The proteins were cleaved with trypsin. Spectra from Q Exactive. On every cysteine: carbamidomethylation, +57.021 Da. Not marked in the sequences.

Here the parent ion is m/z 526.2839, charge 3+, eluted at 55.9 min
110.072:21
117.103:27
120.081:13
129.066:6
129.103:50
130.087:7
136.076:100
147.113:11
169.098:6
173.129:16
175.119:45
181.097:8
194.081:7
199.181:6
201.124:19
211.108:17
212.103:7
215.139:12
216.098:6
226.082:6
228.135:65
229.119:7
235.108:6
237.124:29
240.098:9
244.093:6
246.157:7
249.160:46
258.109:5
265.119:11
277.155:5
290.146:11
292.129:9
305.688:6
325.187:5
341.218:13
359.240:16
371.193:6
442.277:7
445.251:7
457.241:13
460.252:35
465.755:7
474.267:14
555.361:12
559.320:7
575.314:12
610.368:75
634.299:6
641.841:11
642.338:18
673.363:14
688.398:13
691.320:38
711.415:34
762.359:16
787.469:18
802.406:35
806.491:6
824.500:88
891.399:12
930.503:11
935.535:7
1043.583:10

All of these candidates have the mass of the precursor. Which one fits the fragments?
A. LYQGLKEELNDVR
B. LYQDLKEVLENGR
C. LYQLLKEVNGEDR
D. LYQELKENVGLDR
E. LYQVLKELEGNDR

Chosen: D (LYQELKENVGLDR). Ion matches (b and y): 3 for A, 3 for B, 3 for C, 10 for D and 3 for E.

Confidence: firm, 99%
Peak annotations: 136.076 = Imm-Y, 175.119 = y1, 249.160 = a2, 277.155 = b2, 290.146 = y2, 371.193 = internal QEL, 457.241 = y8-NH3²⁺, 460.252 = y4, 465.755 = y8²⁺, 559.320 = y5, 641.841 = y11-H2O²⁺, 642.338 = y11-NH3²⁺, 673.363 = y6, 802.406 = y7, 930.503 = y8, 1043.583 = y9
Probable second peptide in the scan: LSGAQINEAGCDLAR, charge 3, m/z 525.59; its peaks: 201.124 = b2, 246.157 = y2, 359.240 = y3, 474.267 = y4, 634.299 = y5, 691.320 = y6, 762.359 = y7, 891.399 = y8